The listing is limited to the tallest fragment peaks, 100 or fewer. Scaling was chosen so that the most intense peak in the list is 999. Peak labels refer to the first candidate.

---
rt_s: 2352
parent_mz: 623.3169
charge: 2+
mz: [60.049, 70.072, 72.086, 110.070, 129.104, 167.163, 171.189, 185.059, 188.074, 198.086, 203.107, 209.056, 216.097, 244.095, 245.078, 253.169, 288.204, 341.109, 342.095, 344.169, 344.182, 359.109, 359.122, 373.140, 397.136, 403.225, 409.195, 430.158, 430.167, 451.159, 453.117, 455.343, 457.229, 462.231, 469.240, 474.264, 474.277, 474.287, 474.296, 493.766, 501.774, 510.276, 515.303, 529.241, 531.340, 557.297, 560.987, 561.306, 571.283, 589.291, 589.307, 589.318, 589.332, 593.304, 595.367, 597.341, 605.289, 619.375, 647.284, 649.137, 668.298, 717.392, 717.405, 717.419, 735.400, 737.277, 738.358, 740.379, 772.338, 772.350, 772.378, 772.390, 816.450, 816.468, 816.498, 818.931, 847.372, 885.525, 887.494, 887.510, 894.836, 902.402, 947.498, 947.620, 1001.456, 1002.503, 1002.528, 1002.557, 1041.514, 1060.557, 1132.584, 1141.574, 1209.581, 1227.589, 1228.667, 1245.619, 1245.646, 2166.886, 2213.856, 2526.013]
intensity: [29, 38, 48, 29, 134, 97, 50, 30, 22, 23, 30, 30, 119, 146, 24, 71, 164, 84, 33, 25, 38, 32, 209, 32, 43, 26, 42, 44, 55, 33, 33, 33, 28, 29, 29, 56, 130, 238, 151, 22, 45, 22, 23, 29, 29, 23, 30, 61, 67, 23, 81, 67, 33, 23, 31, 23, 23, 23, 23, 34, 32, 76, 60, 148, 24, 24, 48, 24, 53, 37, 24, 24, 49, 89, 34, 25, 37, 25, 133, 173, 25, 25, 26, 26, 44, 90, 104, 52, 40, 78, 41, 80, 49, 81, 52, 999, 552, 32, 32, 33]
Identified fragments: 474.287 -> y3 +IRW | 589.307 -> y4 +D | 717.405 -> y5 +K | 816.468 -> y6 +V | 887.510 -> y7 +A | 1002.528 -> y8 +D | 501.774 -> y8^2+ | 244.095 -> b2 +NE | 359.122 -> b3 +D | 430.158 -> b4 +A | 772.350 -> b7 +VKD | 1041.514 -> b9 +IR | 344.169 -> y2-17 | 557.297 -> y9-18^2+ | 341.109 -> b3-18 | 342.095 -> b3-17 | 216.097 -> a2 | 1245.619 -> p
Sequence: NEDAVKDIRW (99%)
Mods: none
Elemental formula: C54H84N16O18
Calculated monoisotopic mass: 1244.6149 Da
Precursor error: +3.4 ppm
Intensity explained: 37%
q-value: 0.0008
From protein: Proteasome activator complex subunit 4 (PSME4, Q14997)
Position in protein: 1679-1688
Protein's organism: Homo sapiens
Neutral mass: 1244.619 Da
Order not shown by the fragments: N1-E2, I8-R9

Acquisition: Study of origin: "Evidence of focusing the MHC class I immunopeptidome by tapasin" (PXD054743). The sample was prepared from Homo sapiens. The study asks whether the peptide-editing chaperone tapasin focuses the MHC class I peptide repertoire toward high-affinity ligands. MHC class I peptides were eluted from 721.220 cells engineered to express tapasin and one of three closely related allomorphs: HLA-B*44:02 (tapasin dependent), HLA-B*44:05 (tapasin independent) or HLA-B*44:05 W147A (tapasin dependent). The peptides of each line were fractionated into pools and analysed by mass spectrometry. Recorded for this sample: strain: LCL 721.220; material: B-lymphoblast cell line; genotype: HLA-B*44:02 with tapasin; extract: MHC class I immunoaffinity purified peptides, acid eluted; fraction: 8. No protease was added before measurement. Instrument used: TripleTOF 5600.